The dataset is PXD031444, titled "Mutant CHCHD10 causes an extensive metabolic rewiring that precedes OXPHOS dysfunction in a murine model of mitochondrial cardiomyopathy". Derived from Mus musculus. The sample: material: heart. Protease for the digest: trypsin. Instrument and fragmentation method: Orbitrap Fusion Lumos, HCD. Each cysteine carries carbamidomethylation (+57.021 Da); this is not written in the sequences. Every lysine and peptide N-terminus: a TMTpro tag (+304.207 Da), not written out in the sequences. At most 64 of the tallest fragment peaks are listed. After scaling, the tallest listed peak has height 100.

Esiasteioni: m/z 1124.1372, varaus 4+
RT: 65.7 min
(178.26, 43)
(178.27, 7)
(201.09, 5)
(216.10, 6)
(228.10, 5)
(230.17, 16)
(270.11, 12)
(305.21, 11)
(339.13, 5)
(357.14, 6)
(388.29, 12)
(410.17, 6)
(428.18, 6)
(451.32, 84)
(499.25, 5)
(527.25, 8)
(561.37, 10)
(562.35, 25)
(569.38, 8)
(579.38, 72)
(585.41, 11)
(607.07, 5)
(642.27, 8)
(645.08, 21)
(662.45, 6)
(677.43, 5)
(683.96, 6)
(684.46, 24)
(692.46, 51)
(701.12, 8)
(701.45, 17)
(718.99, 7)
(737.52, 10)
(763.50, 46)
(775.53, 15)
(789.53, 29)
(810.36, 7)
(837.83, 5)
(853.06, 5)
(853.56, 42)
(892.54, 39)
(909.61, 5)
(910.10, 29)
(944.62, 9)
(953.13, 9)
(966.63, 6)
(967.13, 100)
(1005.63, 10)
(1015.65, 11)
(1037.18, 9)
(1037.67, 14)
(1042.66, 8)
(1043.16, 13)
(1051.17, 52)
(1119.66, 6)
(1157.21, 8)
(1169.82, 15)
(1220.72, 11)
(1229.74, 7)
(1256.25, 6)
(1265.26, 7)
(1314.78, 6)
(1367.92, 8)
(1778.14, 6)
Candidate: KKPTPIQLNPAPDGSAVNGTSSAETNLEALQK
Match probability: 99%
Alternative assignments: -
PTMs: only the fixed ones | Theoretical neutral mass: 4492.5283 Da | Share of listed intensity explained: 78% | Protein: Dual specificity mitogen-activated protein kinase kinase 1 (Map2k1, P31938) | Residues: 4-35 | Species: Mus musculus | Order not shown by the fragments: P3-T4, P5-I6, P12-D13, G14-E24
Labelled peaks:
(178.26, 43) [?]
(178.27, 7) [?]
(201.09, 5) [int(AE)]
(216.10, 6) [int(TN)]
(228.10, 5) [?]
(230.17, 16) [?]
(270.11, 12) [int(PDG)]
(305.21, 11) [whole tag]
(339.13, 5) [?]
(357.14, 6) [int(PDGS)]
(388.29, 12) [?]
(410.17, 6) [?]
(428.18, 6) [int(PDGSA)]
(451.32, 84) [y1+]
(499.25, 5) [?]
(527.25, 8) [int(PDGSAV)]
(561.37, 10) [y2-H2O+]
(562.35, 25) [y2-NH3+]
(569.38, 8) [b7+++]
(579.38, 72) [y2+]
(585.41, 11) [b2++]
(607.07, 5) [b8+++]
(642.27, 8) [?]
(645.08, 21) [b9+++]
(662.45, 6) [?]
(677.43, 5) [b10+++]
(683.96, 6) [?]
(684.46, 24) [b4++]
(692.46, 51) [y3+]
(701.12, 8) [b11+++]
(701.45, 17) [b11+++ 13C]
(718.99, 7) [?]
(737.52, 10) [b1+]
(763.50, 46) [y4+]
(775.53, 15) [?]
(789.53, 29) [b6++]
(810.36, 7) [?]
(837.83, 5) [?]
(853.06, 5) [?]
(853.56, 42) [b7++]
(892.54, 39) [y5+]
(909.61, 5) [?]
(910.10, 29) [b8++]
(944.62, 9) [?]
(953.13, 9) [?]
(966.63, 6) [?]
(967.13, 100) [b9++]
(1005.63, 10) [y6+]
(1015.65, 11) [b10++]
(1037.18, 9) [?]
(1037.67, 14) [?]
(1042.66, 8) [b11-NH3++]
(1043.16, 13) [b11-NH3++ 13C]
(1051.17, 52) [b11++]
(1119.66, 6) [y7+]
(1157.21, 8) [b13++]
(1169.82, 15) [b2+]
(1220.72, 11) [y8+]
(1229.74, 7) [?]
(1256.25, 6) [b16-NH3++]
(1265.26, 7) [?]
(1314.78, 6) [?]
(1367.92, 8) [b4+]
(1778.14, 6) [?]